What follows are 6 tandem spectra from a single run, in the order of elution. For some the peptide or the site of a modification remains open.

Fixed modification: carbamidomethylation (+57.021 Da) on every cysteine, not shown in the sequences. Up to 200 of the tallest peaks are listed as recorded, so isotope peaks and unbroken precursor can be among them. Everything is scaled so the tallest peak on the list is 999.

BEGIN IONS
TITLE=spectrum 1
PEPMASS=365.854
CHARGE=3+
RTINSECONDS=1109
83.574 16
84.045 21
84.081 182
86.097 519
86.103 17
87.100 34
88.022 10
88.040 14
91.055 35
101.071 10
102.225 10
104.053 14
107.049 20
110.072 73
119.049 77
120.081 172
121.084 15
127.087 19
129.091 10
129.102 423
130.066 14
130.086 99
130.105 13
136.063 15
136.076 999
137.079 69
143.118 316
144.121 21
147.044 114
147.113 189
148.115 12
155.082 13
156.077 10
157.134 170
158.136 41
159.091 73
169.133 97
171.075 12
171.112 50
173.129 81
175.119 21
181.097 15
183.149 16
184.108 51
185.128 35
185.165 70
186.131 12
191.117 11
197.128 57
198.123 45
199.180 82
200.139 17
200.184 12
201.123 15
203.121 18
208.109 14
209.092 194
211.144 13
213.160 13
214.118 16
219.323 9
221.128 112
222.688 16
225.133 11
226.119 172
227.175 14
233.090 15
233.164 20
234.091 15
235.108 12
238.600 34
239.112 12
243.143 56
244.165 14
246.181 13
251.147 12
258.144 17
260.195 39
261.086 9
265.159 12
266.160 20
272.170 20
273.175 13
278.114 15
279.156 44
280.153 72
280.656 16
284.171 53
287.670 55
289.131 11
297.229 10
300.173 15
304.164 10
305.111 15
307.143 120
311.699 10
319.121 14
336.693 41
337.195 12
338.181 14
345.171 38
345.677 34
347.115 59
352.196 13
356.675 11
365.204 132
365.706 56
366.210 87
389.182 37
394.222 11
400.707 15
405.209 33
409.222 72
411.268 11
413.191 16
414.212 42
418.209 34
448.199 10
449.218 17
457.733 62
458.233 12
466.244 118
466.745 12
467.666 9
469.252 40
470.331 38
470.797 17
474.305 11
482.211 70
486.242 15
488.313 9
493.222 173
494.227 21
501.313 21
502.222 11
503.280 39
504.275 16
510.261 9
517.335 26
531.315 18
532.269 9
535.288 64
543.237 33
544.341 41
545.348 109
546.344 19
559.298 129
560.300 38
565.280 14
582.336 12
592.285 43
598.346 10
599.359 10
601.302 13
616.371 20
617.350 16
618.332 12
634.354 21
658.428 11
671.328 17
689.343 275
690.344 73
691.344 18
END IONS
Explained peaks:
K-NH3 immonium: 84.08
y1-H2O: 129.10
y1-NH3: 130.09
y1-H2O 13C: 130.11
Y immonium: 136.08
Y immonium 13C: 137.08
y1: 147.11
y1 13C: 148.12
W immonium: 159.09
y3-NH3 2+: 238.60
b2-NH3: 261.09
b2: 278.11
y2-H2O: 289.13
y2: 307.14
y5 2+: 345.17
b3-NH3: 389.18
y6-NH3 2+: 400.71
y6 2+: 409.22
y7-NH3 2+: 457.73
y7-NH3 2+ 13C: 458.23
y7 2+: 466.24
y7 2+ 13C: 466.75
y3: 493.22
y3 13C: 494.23
PVWC internal: 543.24
y4: 592.29
y5: 689.34
y5 13C: 690.34
y5 13C2: 691.34
What it could be: {"YNKPVWCK with an M+1 precursor": "firm, 99%"}
Calculated mass: 1093.5379 Da
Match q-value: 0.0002

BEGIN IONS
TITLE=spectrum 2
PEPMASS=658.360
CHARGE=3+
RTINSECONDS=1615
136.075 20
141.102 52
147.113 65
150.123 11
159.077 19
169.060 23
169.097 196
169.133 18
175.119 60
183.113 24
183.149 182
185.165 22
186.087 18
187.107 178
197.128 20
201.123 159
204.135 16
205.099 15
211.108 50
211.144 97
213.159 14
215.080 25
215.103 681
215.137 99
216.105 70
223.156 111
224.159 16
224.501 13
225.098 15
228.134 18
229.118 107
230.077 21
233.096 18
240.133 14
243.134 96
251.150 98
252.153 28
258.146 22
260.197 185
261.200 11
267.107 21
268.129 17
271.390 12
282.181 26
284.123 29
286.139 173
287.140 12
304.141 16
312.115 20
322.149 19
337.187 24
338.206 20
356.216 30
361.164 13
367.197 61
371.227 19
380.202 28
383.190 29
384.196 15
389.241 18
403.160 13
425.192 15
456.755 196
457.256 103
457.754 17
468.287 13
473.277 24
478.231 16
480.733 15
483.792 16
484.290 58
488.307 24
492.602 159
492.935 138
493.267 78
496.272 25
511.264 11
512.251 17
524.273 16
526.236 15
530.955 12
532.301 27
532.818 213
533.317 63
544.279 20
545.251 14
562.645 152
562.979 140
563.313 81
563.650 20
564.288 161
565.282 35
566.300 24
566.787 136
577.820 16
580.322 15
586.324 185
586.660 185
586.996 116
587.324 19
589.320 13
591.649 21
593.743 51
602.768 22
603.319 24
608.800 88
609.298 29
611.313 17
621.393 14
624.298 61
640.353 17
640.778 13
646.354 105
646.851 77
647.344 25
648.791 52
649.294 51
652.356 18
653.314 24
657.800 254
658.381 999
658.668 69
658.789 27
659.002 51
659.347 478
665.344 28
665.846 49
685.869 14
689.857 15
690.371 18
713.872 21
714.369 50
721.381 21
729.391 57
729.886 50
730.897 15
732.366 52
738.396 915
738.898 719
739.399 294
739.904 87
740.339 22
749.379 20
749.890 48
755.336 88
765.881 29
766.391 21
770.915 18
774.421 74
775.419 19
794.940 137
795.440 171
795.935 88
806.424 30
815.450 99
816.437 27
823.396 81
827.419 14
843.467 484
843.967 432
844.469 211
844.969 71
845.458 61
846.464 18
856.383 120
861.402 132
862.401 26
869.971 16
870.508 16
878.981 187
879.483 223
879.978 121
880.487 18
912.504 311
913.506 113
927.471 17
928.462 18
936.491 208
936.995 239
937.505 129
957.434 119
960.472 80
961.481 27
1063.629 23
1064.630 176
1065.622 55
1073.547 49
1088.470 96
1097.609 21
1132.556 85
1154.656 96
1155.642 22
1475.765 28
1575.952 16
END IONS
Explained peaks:
AP-CO internal: 141.10
y1: 147.11
AP internal: 169.10
PL-CO internal: 183.15
a2: 187.11
EV-CO internal: 201.12
EV-H2O internal: 211.11
PL internal: 211.14
b2: 215.10
EL-CO internal: 215.14
b2 13C: 216.11
SH internal: 225.10
EV internal: 229.12
EL internal: 243.13
a3: 258.15
y2: 260.20
y2 13C: 261.20
b3-H2O: 268.13
APL internal: 282.18
DAP internal: 284.12
b3: 286.14
b3 13C: 287.14
PSH-H2O internal: 304.14
PSH internal: 322.15
y3-H2O: 371.23
HGGK internal: 380.20
b4: 383.19
b4 13C: 384.20
y3: 389.24
y8 2+: 456.76
y8 2+ 13C: 457.26
y8 2+ 13C2: 457.75
y4: 488.31
b5: 496.27
PPTEV internal: 524.27
y16 3+: 562.65
y16 3+ 13C: 562.98
y16 3+ 13C2: 563.31
y16 3+ 13C3: 563.65
PSHGGK internal: 564.29
y11 2+: 577.82
y17 3+: 586.32
y17 3+ 13C: 586.66
y17 3+ 13C2: 587.00
y12 2+: 646.35
y12 2+ 13C: 646.85
PPTEVE internal: 653.31
y14-H2O 2+: 729.39
y14-H2O 2+ 13C: 729.89
y14 2+: 738.40
y14 2+ 13C: 738.90
y14 2+ 13C2: 739.40
y14 2+ 13C3: 739.90
y15 2+: 794.94
y15 2+ 13C: 795.44
y15 2+ 13C2: 795.94
y7: 815.45
y16 2+: 843.47
y16 2+ 13C: 843.97
y16 2+ 13C2: 844.47
y16 2+ 13C3: 844.97
y17-H2O 2+: 869.97
y17 2+: 878.98
y17 2+ 13C: 879.48
y17 2+ 13C2: 879.98
y17 2+ 13C3: 880.49
y8: 912.50
y8 13C: 913.51
y18 2+: 936.49
y18 2+ 13C: 937.00
y18 2+ 13C2: 937.51
y10: 1097.61
What it could be: {"VDAPLPSHGGKPPTEVELK with an M+2 precursor": "firm, 99%"}
Calculated mass: 1970.0473 Da
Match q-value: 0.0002
Organism: Psylliodes chrysocephalus

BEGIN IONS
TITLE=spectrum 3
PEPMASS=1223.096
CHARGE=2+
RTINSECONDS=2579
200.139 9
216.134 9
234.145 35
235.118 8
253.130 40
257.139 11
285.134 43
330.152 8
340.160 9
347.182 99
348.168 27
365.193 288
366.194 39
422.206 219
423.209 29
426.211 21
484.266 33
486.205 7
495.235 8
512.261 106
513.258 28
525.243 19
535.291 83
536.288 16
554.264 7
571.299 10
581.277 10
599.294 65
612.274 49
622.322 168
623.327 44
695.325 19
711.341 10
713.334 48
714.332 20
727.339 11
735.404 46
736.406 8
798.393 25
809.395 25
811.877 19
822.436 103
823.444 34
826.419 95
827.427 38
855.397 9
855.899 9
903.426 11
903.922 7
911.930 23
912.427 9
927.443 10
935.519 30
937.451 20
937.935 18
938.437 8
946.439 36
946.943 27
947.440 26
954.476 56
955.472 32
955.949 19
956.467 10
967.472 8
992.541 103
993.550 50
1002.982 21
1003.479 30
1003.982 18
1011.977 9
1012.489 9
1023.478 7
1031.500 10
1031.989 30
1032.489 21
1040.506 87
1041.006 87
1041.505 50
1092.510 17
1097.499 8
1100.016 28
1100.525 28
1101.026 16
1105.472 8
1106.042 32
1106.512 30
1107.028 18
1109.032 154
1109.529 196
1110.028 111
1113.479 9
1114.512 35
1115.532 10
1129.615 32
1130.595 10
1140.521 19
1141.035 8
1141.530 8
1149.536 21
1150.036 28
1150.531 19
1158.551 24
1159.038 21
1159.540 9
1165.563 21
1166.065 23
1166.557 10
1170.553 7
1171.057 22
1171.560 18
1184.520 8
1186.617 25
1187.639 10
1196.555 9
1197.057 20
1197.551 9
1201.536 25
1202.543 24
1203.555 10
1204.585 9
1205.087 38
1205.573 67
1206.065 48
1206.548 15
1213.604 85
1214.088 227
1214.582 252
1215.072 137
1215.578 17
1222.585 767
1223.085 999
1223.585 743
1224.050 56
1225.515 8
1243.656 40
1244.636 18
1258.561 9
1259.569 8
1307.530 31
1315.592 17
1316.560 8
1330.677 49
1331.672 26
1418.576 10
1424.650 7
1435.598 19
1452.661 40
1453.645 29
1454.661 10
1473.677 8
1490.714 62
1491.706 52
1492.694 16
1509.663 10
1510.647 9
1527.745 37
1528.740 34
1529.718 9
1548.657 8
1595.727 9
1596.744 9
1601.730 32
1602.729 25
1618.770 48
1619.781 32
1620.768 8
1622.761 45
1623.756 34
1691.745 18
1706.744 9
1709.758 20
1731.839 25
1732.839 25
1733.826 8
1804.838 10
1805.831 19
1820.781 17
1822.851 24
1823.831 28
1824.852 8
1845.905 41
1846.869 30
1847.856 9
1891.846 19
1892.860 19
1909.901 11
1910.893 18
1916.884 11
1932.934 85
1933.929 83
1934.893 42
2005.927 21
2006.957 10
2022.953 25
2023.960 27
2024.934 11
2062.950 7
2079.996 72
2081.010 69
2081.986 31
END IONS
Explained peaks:
a2: 200.14
y2-H2O: 216.13
y2: 234.15
HF-CO internal: 257.14
HF internal: 285.13
b3-H2O: 347.18
b3-NH3: 348.17
b3: 365.19
b3 13C: 366.19
y4: 422.21
y4 13C: 423.21
a4: 484.27
HFSN internal: 486.21
b4-NH3: 495.24
b4: 512.26
y5: 535.29
a5: 571.30
b5-H2O: 581.28
b5: 599.29
y6: 622.32
y6 13C: 623.33
b6-H2O: 695.33
b6: 713.33
b6 13C: 714.33
y7: 735.40
y7 13C: 736.41
b7-NH3: 809.40
b15 2+: 811.88
y8: 822.44
y8 13C: 823.44
b7: 826.42
b7 13C: 827.43
b16 2+: 855.40
b16 2+ 13C: 855.90
b17-NH3 2+: 903.43
b17-NH3 2+ 13C: 903.92
b17 2+: 911.93
b17 2+ 13C: 912.43
y9: 935.52
b8-NH3: 937.45
b18-H2O 2+: 946.44
b18-H2O 2+ 13C: 946.94
b18-H2O 2+ 13C2: 947.44
b8: 954.48
b8 13C: 955.47
b8 13C2: 956.47
y10: 992.54
y10 13C: 993.55
b19-H2O 2+: 1002.98
b19-NH3 2+: 1003.48
b19-NH3 2+ 13C: 1003.98
b19 2+: 1011.98
b20-H2O 2+: 1031.50
b20-NH3 2+: 1031.99
b20-NH3 2+ 13C: 1032.49
b20 2+: 1040.51
b20 2+ 13C: 1041.01
b20 2+ 13C2: 1041.51
b9-NH3: 1097.50
y21-H2O 2+: 1100.02
y21-H2O 2+ 13C: 1100.53
y21-H2O 2+ 13C2: 1101.03
b21 2+: 1106.04
y21 2+: 1109.03
y21 2+ 13C: 1109.53
y21 2+ 13C2: 1110.03
b9: 1114.51
y11: 1129.62
b22-H2O 2+: 1140.52
b22 2+: 1149.54
b22 2+ 13C: 1150.04
b22 2+ 13C2: 1150.53
y22 2+: 1165.56
y22 2+ 13C: 1166.07
y22 2+ 13C2: 1166.56
b10-NH3: 1184.52
y12: 1186.62
b10: 1201.54
b10 13C: 1202.54
b10 13C2: 1203.56
precursor-H2O 2+: 1213.60
precursor-NH3 2+: 1214.09
precursor-NH3 2+ 13C: 1214.58
precursor 2+: 1222.59
precursor 2+ 13C: 1223.09
precursor 2+ 13C2: 1223.59
y13: 1243.66
b11: 1258.56
b11 13C: 1259.57
b12: 1315.59
y14: 1330.68
y14 13C: 1331.67
a13: 1424.65
b13-NH3: 1435.60
b13: 1452.66
y15-NH3: 1473.68
y15: 1490.71
y15 13C: 1491.71
b14: 1509.66
y16-NH3: 1601.73
y16-NH3 13C: 1602.73
y16: 1618.77
y16 13C: 1619.78
b15: 1622.76
b15 13C: 1623.76
b16-H2O: 1691.75
b16: 1709.76
y17: 1731.84
y17 13C: 1732.84
b17-H2O: 1804.84
b17-NH3: 1805.83
b17: 1822.85
y18: 1845.91
b18: 1909.90
b18 13C: 1910.89
y19: 1932.93
y19 13C: 1933.93
b19-NH3: 2005.93
b19: 2022.95
b19 13C: 2023.96
b20-NH3: 2062.95
b20: 2080.00
b20 13C: 2081.01
What it could be: {"NLHFSNLQCSGGHGLSLSIGMSK with an M+1 precursor": "firm, 99%"}
Calculated mass: 2443.1736 Da
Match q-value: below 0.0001

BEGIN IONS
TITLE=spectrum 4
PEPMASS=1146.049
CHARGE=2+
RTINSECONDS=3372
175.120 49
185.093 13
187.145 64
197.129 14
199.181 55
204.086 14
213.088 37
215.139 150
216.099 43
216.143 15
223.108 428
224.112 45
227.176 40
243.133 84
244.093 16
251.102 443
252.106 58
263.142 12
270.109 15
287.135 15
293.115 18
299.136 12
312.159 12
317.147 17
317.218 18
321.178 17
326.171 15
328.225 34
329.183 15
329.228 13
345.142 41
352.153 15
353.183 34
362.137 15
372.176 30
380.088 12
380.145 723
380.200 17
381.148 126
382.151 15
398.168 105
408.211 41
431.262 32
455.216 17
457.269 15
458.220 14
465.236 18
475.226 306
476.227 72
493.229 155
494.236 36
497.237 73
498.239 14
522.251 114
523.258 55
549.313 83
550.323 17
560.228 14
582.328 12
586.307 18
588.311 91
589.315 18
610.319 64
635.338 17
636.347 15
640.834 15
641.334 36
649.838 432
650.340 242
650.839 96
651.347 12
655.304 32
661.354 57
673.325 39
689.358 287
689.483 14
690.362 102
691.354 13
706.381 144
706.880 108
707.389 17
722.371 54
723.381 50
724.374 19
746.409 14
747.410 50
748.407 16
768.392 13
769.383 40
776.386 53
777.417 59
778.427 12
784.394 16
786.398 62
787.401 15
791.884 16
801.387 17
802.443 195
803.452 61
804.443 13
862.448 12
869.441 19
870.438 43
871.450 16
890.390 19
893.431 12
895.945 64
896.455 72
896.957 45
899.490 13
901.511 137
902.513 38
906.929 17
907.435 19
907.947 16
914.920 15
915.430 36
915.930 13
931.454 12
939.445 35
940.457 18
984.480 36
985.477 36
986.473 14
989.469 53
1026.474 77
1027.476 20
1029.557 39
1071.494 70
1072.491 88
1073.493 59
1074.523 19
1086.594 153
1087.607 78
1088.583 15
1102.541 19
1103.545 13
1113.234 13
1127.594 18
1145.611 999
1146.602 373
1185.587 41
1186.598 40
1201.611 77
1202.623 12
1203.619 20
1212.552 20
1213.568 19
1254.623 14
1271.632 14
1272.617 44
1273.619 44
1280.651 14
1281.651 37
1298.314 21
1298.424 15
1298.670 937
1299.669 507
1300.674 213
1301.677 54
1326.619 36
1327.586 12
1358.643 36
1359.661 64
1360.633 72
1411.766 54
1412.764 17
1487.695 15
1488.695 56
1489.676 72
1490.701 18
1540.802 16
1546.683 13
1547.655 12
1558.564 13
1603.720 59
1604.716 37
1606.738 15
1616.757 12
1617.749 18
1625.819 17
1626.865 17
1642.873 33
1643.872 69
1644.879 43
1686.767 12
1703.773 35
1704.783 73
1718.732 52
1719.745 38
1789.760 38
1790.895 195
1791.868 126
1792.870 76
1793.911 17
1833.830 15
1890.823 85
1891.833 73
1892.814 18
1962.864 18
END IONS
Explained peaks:
a2: 187.15
b2-H2O: 197.13
b2: 215.14
b2 13C: 216.14
y3: 321.18
b3: 328.23
b3 13C: 329.23
y4: 408.21
b4: 457.27
y5: 522.25
y5 13C: 523.26
b5: 586.31
y6: 635.34
y6 13C: 636.35
y7: 722.37
y7 13C: 723.38
b7: 801.39
y8: 869.44
y8 13C: 870.44
y9: 984.48
y9 13C: 985.48
y9 13C2: 986.47
y10: 1071.49
y10 13C: 1072.49
y10 13C2: 1073.49
y12: 1271.63
y13: 1358.64
y14: 1487.70
y14 13C: 1488.70
What it could be: {"TLLEESQESSLSDFSINSSSK with an M+3 precursor": "good, 90%"}
Calculated mass: 2287.0703 Da
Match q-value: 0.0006
Organism: Psylliodes chrysocephalus

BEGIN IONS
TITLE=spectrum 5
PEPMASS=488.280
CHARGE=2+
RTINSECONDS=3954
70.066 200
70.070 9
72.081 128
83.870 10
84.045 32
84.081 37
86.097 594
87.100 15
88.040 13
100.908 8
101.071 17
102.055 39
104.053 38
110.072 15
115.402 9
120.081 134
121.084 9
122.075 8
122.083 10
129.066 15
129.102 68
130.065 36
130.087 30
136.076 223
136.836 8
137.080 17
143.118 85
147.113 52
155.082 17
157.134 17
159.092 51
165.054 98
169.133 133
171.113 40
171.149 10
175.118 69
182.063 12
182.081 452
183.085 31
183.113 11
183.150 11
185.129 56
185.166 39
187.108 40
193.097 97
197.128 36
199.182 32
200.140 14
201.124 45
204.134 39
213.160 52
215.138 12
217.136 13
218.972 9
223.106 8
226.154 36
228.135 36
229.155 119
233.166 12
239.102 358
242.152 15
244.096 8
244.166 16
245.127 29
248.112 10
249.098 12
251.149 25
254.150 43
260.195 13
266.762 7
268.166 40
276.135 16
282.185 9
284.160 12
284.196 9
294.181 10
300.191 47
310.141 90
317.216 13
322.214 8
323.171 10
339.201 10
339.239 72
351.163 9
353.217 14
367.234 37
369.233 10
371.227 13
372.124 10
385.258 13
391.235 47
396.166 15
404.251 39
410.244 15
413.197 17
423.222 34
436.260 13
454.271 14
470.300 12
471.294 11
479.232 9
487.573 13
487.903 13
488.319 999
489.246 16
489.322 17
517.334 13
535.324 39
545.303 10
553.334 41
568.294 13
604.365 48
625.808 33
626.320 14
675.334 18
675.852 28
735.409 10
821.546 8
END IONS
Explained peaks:
P immonium: 70.07
V immonium: 72.08
L/I immonium: 86.10
L/I immonium 13C: 87.10
AG-CO internal: 101.07
AG internal: 129.07
Y immonium: 136.08
Y immonium 13C: 137.08
a2: 143.12
GP internal: 155.08
IA-CO internal: 157.13
PV-CO internal: 169.13
b2: 171.11
y1: 182.08
y1 13C: 183.09
IA internal: 185.13
VI-CO internal: 185.17
VS internal: 187.11
PV internal: 197.13
VI internal: 213.16
y2: 239.10
IAG internal: 242.15
GPV internal: 254.15
b3: 268.17
PVS internal: 284.16
VIA internal: 284.20
SVI internal: 300.19
y3: 310.14
a4: 339.24
b4: 367.23
SVIA internal: 371.23
y4: 423.22
b5-H2O: 436.26
b6-H2O: 535.32
b6: 553.33
What it could be: {"LGPVSVIAGY": "firm, 99%"}
Calculated mass: 974.5437 Da
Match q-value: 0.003
Organism: Psylliodes chrysocephalus
Cleavage: one end was not made by the enzyme

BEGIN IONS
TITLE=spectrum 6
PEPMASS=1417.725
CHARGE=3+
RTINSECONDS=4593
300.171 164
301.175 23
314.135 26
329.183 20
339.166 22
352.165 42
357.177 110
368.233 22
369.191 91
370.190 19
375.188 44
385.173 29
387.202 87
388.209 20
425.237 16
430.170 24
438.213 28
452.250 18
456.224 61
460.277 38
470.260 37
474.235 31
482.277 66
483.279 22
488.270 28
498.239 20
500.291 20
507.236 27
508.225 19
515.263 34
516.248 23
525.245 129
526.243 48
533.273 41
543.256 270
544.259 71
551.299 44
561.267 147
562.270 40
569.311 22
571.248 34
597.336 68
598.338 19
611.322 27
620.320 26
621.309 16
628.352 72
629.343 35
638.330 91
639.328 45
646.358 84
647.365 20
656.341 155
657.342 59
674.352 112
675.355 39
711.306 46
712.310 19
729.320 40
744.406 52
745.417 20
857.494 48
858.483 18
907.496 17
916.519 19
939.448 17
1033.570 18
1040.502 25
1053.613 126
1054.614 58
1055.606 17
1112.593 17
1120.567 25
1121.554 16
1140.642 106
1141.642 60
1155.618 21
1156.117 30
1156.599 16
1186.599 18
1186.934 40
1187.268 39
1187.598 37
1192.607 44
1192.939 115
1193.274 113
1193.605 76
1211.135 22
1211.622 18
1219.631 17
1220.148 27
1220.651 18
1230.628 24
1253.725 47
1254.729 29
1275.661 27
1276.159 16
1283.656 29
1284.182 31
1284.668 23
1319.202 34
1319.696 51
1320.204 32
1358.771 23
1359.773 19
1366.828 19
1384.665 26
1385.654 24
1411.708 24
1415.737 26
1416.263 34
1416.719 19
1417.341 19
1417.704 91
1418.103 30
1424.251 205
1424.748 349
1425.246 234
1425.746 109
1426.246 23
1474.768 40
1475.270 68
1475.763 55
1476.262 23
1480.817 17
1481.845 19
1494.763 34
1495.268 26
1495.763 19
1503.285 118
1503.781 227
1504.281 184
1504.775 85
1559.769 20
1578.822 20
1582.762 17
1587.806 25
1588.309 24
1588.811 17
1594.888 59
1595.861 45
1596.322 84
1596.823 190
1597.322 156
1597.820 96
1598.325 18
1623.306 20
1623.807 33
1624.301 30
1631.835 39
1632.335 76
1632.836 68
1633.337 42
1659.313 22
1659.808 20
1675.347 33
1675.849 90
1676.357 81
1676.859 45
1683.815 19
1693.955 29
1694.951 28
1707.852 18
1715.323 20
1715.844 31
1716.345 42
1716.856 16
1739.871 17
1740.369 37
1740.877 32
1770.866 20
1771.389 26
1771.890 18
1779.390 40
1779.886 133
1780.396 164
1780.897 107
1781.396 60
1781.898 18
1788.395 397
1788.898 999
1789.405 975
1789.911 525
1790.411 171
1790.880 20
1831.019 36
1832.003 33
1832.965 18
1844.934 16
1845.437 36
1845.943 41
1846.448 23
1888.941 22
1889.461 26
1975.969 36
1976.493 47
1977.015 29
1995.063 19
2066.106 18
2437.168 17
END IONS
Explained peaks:
b2: 300.17
b2 13C: 301.18
PES internal: 314.14
b3-H2O: 369.19
ISSS internal: 375.19
PESA internal: 385.17
b3: 387.20
b3 13C: 388.21
b4-H2O: 456.22
y4: 460.28
y8-NH3 2+: 470.26
b4: 474.24
a5: 533.27
b5-H2O: 543.26
b5-H2O 13C: 544.26
b5: 561.27
b5 13C: 562.27
PESAW internal: 571.25
y5: 597.34
y5 13C: 598.34
a6: 646.36
a6 13C: 647.37
b6-H2O: 656.34
b6-H2O 13C: 657.34
b6: 674.35
b6 13C: 675.36
y6: 744.41
y7: 857.49
y16-NH3 2+: 907.50
b10-H2O: 1040.50
y9: 1053.61
y9 13C: 1054.61
y10: 1140.64
y10 13C: 1141.64
y21 2+: 1155.62
y21 2+ 13C: 1156.12
y22-NH3 2+: 1211.14
y22 2+: 1219.63
y11: 1253.73
y11 13C: 1254.73
y23 2+: 1283.66
y24 2+: 1319.20
y24 2+ 13C: 1319.70
y24 2+ 13C2: 1320.20
y12: 1366.83
b13-H2O: 1384.67
y26-NH3 2+: 1415.74
y26 2+: 1424.25
y26 2+ 13C: 1424.75
y26 2+ 13C2: 1425.25
y26 2+ 13C3: 1425.75
y27 2+: 1474.77
y27 2+ 13C: 1475.27
y27 2+ 13C2: 1475.76
y27 2+ 13C3: 1476.26
y28-NH3 2+: 1494.76
y28-NH3 2+ 13C: 1495.27
y28-NH3 2+ 13C2: 1495.76
y28 2+: 1503.29
y28 2+ 13C: 1503.78
y28 2+ 13C2: 1504.28
y28 2+ 13C3: 1504.78
y29-NH3 2+: 1587.81
y29-NH3 2+ 13C: 1588.31
y29-NH3 2+ 13C2: 1588.81
y14: 1594.89
y29 2+: 1596.32
y29 2+ 13C: 1596.82
y29 2+ 13C2: 1597.32
y29 2+ 13C3: 1597.82
y30 2+: 1631.84
y30 2+ 13C: 1632.34
y30 2+ 13C2: 1632.84
y30 2+ 13C3: 1633.34
y31 2+: 1675.35
y31 2+ 13C: 1675.85
y31 2+ 13C2: 1676.36
y31 2+ 13C3: 1676.86
b16: 1683.82
y15: 1693.96
y15 13C: 1694.95
y32 2+: 1739.87
y32 2+ 13C: 1740.37
y32 2+ 13C2: 1740.88
y33-H2O 2+: 1779.39
y33-NH3 2+: 1779.89
y33-NH3 2+ 13C: 1780.40
y33-NH3 2+ 13C2: 1780.90
y33-NH3 2+ 13C3: 1781.40
y33 2+: 1788.40
y33 2+ 13C: 1788.90
y33 2+ 13C2: 1789.41
y33 2+ 13C3: 1789.91
y16: 1831.02
y34 2+: 1844.93
y34 2+ 13C: 1845.44
y34 2+ 13C2: 1845.94
y34 2+ 13C3: 1846.45
What it could be: {"WISSSIPESAWGTPLAQQSSAAYHVNNLLSPVLFHEALK with an M+2 precursor": "fair, 75%", "WISSSIPESAWGTPLAQQSSAAYHVNN[Deamidated]LLSPVLFHEALK with an M+1 precursor": "speculative, 10%"}
Organism: Psylliodes chrysocephalus

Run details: The origin of the sample is Psylliodes chrysocephalus. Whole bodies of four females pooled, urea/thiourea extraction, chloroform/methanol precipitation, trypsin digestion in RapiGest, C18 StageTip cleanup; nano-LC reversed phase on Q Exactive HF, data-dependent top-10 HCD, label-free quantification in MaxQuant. Conditions of this sample: material: whole body, adult females (pool of 4). The digesting enzyme was trypsin. The experiment used HCD for fragmentation.